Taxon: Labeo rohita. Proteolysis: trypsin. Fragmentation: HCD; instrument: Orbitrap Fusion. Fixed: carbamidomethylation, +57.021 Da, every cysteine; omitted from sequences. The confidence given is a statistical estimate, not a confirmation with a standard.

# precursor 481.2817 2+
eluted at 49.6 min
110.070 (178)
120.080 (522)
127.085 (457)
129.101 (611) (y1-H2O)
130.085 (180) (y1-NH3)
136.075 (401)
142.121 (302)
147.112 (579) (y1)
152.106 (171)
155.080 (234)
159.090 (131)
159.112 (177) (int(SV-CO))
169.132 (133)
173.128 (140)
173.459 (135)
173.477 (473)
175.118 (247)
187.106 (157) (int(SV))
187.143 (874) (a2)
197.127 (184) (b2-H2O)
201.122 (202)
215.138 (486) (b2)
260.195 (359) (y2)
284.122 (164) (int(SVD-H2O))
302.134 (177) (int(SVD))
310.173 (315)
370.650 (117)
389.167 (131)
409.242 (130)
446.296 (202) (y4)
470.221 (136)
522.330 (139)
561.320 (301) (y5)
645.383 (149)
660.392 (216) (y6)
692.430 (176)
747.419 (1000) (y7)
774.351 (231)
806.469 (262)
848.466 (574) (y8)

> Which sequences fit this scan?
LTSVDSVLK
Estimated confidence: very strong
Not ruled out: none in contention